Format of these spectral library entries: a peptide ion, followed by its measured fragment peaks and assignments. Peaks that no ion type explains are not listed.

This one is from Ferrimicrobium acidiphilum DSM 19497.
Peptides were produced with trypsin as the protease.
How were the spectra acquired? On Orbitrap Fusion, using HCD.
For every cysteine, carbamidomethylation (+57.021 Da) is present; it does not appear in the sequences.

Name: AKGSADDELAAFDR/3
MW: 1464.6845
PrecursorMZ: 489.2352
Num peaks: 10
175.1190 22 y1
290.1457 8 y2
437.2157 42 y3
508.2530 80 y4
579.2908 100 y5
645.2825 13 b7
692.3655 14 y6
756.3124 8 b8-H2O
774.3286 68 b8
887.4164 16 b9
P(correct): 98%

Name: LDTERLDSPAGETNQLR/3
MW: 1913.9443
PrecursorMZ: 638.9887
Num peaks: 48
169.0972 5 PA internal
175.1187 5 y1
187.0718 4 GE internal
201.1233 8 a2
229.1186 13 b2
288.2036 5 y2
316.1796 3 y5 2+
400.2077 6 y7-H2O 2+
416.2631 6 y3
456.7283 6 b8-H2O 2+
465.7284 4 b8 2+
484.2525 3 y9-H2O 2+
484.7498 4 y9-NH3 2+
493.2588 33 y9 2+
505.2537 9 b9-H2O 2+
514.2604 8 b9 2+
530.3064 22 y4
536.7775 7 y10 2+
540.7714 6 b10-H2O 2+
549.7749 8 b10 2+
578.2886 3 b11 2+
615.3156 10 b5
631.3545 45 y5
632.9899 5 p-H2O 3+
633.3292 9 p-H2O 3+ M+1
728.4004 3 b6
728.8881 4 y13 2+
760.3978 16 y6
793.4062 6 y14 2+
799.4028 12 y7-H2O
817.4184 100 y7
834.9268 4 y15-H2O 2+
835.4244 7 y15-H2O 2+ M+1
843.4247 25 b7
843.9269 34 y15 2+
844.4294 58 y15 2+ M+1
870.4368 8 y8-H2O
888.4562 45 y8
892.4341 9 y16-H2O 2+
901.4417 28 y16 2+
912.4462 20 b8-H2O
930.4565 79 b8
985.4991 15 y9
1070.5553 4 a10
1072.5472 7 y10
1098.5459 19 b10
1155.5688 9 b11
1284.6060 7 b12
P(correct): 99%

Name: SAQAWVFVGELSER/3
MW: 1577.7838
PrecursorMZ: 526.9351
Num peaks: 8
287.1328 10 b3
391.1939 16 y3
504.2689 18 y4
633.3221 10 y5
643.3148 17 b6
690.3439 100 y6
789.4166 28 y7
936.4810 25 y8
P(correct): 99%

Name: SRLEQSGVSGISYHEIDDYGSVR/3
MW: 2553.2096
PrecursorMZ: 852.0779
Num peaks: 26
581.3053 51 y5
595.7769 53 y10 2+
601.3168 12 b12 2+
677.3106 19 y11 2+
696.3303 31 y6
720.8292 24 y12 2+
751.3745 51 b14 2+
811.3616 36 y7
815.8967 100 b15 2+
846.0760 59 p-H2O 3+
857.4492 15 b8
872.4363 23 b16 2+
872.9396 27 b16 2+ M+1
924.4449 79 y8
929.9515 38 b17 2+
944.4759 12 b9
987.4649 88 b18 2+
1001.5045 29 b10
1053.4883 86 y9
1068.9874 9 b19 2+
1114.5781 23 b11
1190.5504 64 y10
1201.6080 22 b12
1353.5959 9 y11
1364.6824 65 b13
1440.6487 28 y12
P(correct): 99%